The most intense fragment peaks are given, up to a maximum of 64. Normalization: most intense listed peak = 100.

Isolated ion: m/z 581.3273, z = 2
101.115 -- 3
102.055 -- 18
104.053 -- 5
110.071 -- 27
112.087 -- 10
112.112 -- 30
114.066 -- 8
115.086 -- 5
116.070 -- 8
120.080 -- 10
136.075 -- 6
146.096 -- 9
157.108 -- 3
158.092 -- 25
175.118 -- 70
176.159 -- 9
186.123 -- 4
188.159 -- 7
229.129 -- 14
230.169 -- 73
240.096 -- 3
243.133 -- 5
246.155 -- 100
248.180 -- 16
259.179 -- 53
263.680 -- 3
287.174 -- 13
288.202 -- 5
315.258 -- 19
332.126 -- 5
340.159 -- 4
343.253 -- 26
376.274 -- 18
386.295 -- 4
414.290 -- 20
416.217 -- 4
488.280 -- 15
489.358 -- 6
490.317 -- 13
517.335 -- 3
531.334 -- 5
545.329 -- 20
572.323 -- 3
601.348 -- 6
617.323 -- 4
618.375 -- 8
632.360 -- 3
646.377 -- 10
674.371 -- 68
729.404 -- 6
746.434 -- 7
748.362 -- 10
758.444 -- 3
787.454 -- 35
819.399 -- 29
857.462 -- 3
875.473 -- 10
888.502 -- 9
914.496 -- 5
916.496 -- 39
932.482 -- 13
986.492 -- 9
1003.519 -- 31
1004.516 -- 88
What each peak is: y(1)+ at 175.118, y(2)+ at 246.155, y(4)+ at 488.280, y(5)+ at 617.323, y(6)+ at 748.362, y(7)+ at 819.399, b(1)+ at 343.253, b(2)+ at 414.290, b(3)+ at 545.329, b(4)+ at 674.371, b(5)+ at 787.454, b(6)+ at 916.496, y(1)-H2O+ at 157.108, y(1)-NH3+ at 158.092, y(2)-NH3+ at 229.129, a(1)+ at 315.258, a(2)+ at 386.295, a(3)+ at 517.335, a(4)+ at 646.377, a(6)+ at 888.502, p-H2O++ at 572.323, int(EL) at 243.133, int(AME) at 332.126, immonium E at 102.055, immonium M at 104.053, immonium R-NH3 at 112.087, tag ion at 230.169
Likeliest peptide: [TMT6plex]-LAMELEAR
Estimated confidence: almost certain, 99%
PTMs: a TMT 6/10/11-plex tag on the N-terminus
Formula: C47[13C]4H89N12[15N]O15S
Monoisotopic mass: 1160.6426 Da
Matched intensity: 58%
Protein's organism: Nematostella vectensis
Precursor neutral mass: 1160.640 Da

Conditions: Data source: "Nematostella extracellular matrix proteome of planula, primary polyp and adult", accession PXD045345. The sample was taken from Nematostella vectensis. The peptides come from proteins digested with trypsin. These spectra were measured on Q Exactive.